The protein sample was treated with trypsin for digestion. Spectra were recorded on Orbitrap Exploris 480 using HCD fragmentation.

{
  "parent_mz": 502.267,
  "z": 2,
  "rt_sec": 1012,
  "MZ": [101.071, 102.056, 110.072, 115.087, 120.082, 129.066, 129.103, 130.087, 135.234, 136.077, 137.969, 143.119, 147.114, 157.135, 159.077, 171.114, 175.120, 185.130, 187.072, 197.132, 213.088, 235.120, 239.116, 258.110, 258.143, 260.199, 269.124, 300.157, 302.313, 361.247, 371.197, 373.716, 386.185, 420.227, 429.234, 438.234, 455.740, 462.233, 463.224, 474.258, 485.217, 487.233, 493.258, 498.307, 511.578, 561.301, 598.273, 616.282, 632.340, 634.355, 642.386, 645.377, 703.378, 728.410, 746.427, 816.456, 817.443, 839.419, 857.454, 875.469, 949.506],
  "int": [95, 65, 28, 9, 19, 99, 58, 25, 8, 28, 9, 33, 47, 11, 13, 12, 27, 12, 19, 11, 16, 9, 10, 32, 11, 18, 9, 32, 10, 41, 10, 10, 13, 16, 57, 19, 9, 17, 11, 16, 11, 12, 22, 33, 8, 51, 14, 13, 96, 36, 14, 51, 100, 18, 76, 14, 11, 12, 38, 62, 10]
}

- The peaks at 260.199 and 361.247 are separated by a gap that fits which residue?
  The spacing comes out at 101.048. That corresponds to threonine (T), residue mass 101.048.

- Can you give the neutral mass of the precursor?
  The m/z less the proton mass (1.00728), all multiplied by 2, is 1002.519 Da.

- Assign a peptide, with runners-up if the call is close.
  {"GAETFHTLK": "very strong"}

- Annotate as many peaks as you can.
  - y1, 147.114
- y2, 260.199
- y3, 361.247
- y4, 498.307
- y5, 645.377
- y6, 746.427
- y6²⁺, 373.716
- y7, 875.469
- y7²⁺, 438.234
- b2, 129.066
- b3, 258.110
- y1-H2O, 129.103
- y1-NH3, 130.087
- y6-H2O, 728.410
- y7-H2O, 857.454
- y7-H2O²⁺, 429.234
- b8-H2O, 839.419
- a2, 101.071
- p-H2O²⁺, 493.258
- HT internal, 239.116
- TFH internal, 386.185
- TFHT internal, 487.233
- Imm-E, 102.056
- Imm-H, 110.072
- Imm-F, 120.082

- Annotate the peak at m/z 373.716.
  m/z 373.716 is assigned as y6²⁺, that is, the last 6 residues (TFHTLK), charge 2+.

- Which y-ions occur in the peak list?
  y1, y2, y3, y4, y5, y6 and y7.

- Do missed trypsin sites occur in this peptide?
  No, none.